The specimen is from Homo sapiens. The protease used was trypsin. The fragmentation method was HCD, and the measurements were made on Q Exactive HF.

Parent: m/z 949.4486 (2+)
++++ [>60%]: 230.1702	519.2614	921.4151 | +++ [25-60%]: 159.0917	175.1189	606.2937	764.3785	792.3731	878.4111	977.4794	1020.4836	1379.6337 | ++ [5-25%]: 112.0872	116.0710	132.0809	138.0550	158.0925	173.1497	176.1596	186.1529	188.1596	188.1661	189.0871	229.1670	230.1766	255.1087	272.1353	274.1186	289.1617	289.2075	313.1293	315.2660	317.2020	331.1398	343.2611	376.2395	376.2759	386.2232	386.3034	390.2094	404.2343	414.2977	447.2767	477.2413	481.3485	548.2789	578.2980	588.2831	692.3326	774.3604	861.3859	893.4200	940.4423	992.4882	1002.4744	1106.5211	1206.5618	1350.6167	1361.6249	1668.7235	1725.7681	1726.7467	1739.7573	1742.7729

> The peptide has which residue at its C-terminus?
Arginine [R].

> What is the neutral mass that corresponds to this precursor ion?
Neutral mass: 1896.883 Da; formula: (m/z − 1.00728) × 2.

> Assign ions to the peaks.
175.1189 [y1 +R], 289.1617 [y2 +N], 390.2094 [y3 +T], 477.2413 [y4 +S], 548.2789 [y5 +A], 692.3326 [y7 +GS], 878.4111 [y8 +W], 977.4794 [y9 +V], 1106.5211 [y10 +E], 1379.6337 [y12 +SW], 317.2020 [b1 +[TMT6plex]-S], 404.2343 [b2 +S], 519.2614 [b3 +D], 606.2937 [b4 +S], 792.3731 [b5 +W], 921.4151 [b6 +E], 1020.4836 [b7 +V], 1206.5618 [b8 +W], 1350.6167 [b10 +GS], 158.0925 [y1-NH3], 272.1353 [y2-NH3], 861.3859 [y8-NH3], 1361.6249 [y12-H2O], 386.2232 [b2-H2O], 588.2831 [b4-H2O], 774.3604 [b5-H2O], 1002.4744 [b7-H2O], 289.2075 [a1], 376.2395 [a2], 578.2980 [a4], 764.3785 [a5], 893.4200 [a6], 992.4882 [a7], 940.4423 [parent-H2O^2+], 189.0871 [int. ST], 274.1186 [int. SW], 313.1293 [int. WGS-H2O], 331.1398 [int. WGS], 112.0872 [imm(R-NH3)], 159.0917 [imm(W)], 230.1702 [tag ion]

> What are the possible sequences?
[TMT6plex]-SSDSWEVWGSASTNR
Estimated probability: 99%
Alternative assignments: none in contention

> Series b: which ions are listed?
b1, b2, b3, b4, b5, b6, b7, b8 and b10.